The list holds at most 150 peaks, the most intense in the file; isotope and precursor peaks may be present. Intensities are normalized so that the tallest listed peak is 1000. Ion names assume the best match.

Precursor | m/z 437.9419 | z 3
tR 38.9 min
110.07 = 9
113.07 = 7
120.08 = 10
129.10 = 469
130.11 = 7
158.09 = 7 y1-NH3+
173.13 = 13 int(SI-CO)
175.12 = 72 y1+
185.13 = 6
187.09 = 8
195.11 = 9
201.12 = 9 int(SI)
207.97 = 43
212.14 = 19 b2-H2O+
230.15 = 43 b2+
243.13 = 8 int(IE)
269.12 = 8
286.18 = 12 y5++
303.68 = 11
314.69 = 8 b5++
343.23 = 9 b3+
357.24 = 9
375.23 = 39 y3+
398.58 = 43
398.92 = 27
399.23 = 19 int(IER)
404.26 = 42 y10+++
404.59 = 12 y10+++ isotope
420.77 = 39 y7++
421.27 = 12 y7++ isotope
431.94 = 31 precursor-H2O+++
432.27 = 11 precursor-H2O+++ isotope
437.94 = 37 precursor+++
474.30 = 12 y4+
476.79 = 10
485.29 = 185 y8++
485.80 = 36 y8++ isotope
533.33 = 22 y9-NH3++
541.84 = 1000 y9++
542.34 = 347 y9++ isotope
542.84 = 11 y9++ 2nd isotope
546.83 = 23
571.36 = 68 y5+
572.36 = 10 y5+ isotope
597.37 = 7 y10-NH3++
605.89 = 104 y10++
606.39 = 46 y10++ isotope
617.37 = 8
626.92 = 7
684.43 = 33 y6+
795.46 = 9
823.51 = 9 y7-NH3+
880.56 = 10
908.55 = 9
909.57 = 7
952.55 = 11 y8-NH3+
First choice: TKIERLPVSIR
Confidence in the match: 99%
Error: +0.3 ppm
Explained intensity: 76%
Bonds covered: 9 of 10
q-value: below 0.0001
Order taken from the database: S9-I10

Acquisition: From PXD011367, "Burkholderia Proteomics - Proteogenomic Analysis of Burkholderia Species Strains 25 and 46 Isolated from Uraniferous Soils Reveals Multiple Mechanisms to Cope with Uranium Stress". In terms of species, the sample is from Burkholderia sp. H5.7(2011). Experimental condition: strain: SRS-46; genome: SAMN08567954; material: cells; treatment: uranyl nitrate; dose: 1000 µM uranium; time: 1 day; medium: 4 M medium with 0.04% yeast extract. Proteolysis was carried out with trypsin. Run on Q Exactive.